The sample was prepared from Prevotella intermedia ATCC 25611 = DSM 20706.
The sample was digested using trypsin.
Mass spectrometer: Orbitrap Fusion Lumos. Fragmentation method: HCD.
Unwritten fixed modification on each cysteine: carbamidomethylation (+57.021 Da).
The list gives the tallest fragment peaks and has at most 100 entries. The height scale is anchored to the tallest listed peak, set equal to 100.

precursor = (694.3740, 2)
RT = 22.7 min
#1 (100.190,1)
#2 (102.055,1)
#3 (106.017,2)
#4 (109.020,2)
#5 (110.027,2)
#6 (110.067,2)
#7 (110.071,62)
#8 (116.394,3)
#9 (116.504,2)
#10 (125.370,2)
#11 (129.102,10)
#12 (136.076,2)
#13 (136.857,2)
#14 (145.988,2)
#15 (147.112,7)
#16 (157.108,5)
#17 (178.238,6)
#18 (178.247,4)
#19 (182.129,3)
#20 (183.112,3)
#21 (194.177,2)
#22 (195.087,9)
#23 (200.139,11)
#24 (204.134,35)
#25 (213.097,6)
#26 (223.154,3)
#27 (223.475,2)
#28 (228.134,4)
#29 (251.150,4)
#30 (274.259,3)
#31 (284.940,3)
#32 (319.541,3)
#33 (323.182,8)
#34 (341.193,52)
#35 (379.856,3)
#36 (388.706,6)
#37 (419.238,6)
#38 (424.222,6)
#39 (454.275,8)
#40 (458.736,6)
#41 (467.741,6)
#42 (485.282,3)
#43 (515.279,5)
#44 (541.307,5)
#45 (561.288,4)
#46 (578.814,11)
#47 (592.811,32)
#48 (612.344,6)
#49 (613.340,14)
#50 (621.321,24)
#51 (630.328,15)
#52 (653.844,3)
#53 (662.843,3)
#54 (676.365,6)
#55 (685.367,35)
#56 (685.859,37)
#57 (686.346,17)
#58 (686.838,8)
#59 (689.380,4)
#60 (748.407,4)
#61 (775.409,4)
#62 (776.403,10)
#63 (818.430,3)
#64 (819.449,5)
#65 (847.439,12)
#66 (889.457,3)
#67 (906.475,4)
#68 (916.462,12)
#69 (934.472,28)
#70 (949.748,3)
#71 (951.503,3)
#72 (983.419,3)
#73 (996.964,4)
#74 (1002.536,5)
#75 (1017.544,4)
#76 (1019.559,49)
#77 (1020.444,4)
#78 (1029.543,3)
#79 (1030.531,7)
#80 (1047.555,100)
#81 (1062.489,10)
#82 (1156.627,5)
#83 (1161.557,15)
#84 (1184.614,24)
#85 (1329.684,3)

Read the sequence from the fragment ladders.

The precursor at m/z 694.3740 with charge 2+ has a neutral mass of 1386.733 Da.

The y-ion series, read from the C-terminus, with a start of 19.018 (water plus a proton):
y1 147.112: +128.094 = K
y2 204.134: +57.022 = G
y3 341.193: +137.059 = H
y4 454.275: +113.082 = L/I
y5 541.307: +87.032 = S
y6 612.344: +71.037 = A
y7 775.409: +163.065 = Y
Final y -> MH+: 612.33 = a gap (residues unknown)

The b series is read from the N-terminus and starts from a proton (1.007):
b 485.282: +484.275 = a gap (residues unknown)
b 613.340: +128.058 = Q
b 776.403: +163.063 = Y
b 847.439: +71.036 = A
b 934.472: +87.033 = S
b 1047.555: +113.083 = L/I
b 1184.614: +137.059 = H
The last b ion falls 185.12 short of MH+ minus water, which corresponds to possibly G + K (order not shown)

From these steps alone: [gap 484.275]QYASLHGK. Read L as L or I.

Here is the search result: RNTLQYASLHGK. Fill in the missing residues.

The gap of 484.275 is RNTL, calculated 484.276.
The peptide's calculated mass is 1386.737 Da.

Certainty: confident, 99%
Peak identities: immonium H at 110.071, y1-H2O at 129.102, immonium Y at 136.076, y1 at 147.112, internal HG at 195.087, y2 at 204.134, internal LH-CO at 223.154, internal LH at 251.150, y3-H2O at 323.182, y3 at 341.193, b6^2+ at 388.706, b7^2+ at 424.222, y4 at 454.275, b8-H2O^2+ at 458.736, b8^2+ at 467.741, b4 at 485.282, b9-H2O^2+ at 515.279, y5 at 541.307, b10^2+ at 592.811, y6 at 612.344, b5 at 613.340, b11^2+ at 621.321, prec-H2O^2+ at 685.367, prec-NH3^2+ at 685.859, a6 at 748.407, y7 at 775.409, b6 at 776.403, a7 at 819.449, b7 at 847.439, a8 at 906.475, b8-H2O at 916.462, b8 at 934.472, a9 at 1019.559, b9-H2O at 1029.543, b9-NH3 at 1030.531, b9 at 1047.555, a10 at 1156.627, b10 at 1184.614